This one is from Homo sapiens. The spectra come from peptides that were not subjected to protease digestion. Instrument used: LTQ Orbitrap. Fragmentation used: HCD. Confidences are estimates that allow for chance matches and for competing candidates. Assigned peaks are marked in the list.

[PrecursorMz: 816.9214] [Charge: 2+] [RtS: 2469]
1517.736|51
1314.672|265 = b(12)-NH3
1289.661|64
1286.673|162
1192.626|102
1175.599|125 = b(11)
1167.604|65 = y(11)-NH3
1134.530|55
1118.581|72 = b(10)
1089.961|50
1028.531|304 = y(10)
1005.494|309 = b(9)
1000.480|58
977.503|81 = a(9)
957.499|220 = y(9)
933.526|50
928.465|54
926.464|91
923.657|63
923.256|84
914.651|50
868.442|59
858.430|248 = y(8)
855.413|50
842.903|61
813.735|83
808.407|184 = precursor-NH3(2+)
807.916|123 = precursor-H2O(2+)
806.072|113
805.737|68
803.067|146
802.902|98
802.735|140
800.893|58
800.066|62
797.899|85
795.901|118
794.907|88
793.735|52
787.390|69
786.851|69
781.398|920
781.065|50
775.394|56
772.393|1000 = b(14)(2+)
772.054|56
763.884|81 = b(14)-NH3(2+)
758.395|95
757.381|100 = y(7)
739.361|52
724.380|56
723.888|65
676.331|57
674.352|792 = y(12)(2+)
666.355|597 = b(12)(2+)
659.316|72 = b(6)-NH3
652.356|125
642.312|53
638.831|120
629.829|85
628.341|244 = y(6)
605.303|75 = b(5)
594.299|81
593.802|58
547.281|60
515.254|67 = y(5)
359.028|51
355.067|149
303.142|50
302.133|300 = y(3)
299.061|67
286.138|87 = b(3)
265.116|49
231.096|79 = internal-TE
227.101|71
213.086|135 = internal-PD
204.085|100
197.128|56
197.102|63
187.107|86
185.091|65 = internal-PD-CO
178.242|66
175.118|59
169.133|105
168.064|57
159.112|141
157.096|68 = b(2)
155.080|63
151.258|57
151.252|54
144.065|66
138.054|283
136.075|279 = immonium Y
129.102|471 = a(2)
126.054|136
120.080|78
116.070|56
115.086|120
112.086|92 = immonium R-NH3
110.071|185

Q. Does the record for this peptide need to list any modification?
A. Modifications to report: none.

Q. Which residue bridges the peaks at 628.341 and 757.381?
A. Gap of 129.040 observed, consistent with residue mass 129.043 for glutamate (E).

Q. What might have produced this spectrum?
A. VGEYRAVTELGRPDA
Match probability: 0.99

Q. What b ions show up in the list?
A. b2, b3, b5, b9, b10, b11, b12 and b14.

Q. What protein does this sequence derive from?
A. HLA class II histocompatibility antigen, DR beta 5 chain (HLA-DRB5, Q30154), residues 73 to 87.